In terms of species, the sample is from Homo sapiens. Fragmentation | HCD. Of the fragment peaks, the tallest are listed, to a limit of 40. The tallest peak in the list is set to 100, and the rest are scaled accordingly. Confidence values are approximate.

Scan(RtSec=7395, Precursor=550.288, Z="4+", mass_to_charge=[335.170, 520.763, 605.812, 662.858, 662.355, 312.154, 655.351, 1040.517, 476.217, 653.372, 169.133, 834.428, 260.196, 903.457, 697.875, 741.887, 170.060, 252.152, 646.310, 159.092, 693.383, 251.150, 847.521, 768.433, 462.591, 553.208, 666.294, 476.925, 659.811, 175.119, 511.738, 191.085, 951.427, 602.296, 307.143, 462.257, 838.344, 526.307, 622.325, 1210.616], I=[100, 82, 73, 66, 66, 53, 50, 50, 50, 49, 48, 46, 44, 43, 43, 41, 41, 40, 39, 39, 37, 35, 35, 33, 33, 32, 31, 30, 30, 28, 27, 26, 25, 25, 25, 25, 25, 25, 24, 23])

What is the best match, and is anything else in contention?
(+43.01)-YKPVDASALGLHDYHDIIK - very strong

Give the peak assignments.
{"y2": 260.196, "y7": 903.457, "y8": 1040.517, "y8^2+": 520.763, "y10": 1210.616, "y10^2+": 605.812, "y11^2+": 662.355, "y12^2+": 697.875, "y15^2+": 834.428, "b2": 335.170, "b5": 646.310, "int. PVD": 312.154, "y11^2+ iso1": 662.858}

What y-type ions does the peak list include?
y2, y7, y8, y10, y11, y12 and y15.

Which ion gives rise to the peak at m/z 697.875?
The ion y12^2+ accounts for m/z 697.875: the last 12 residues (ALGLHDYHDIIK), charge 2+.

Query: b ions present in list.
b2 and b5.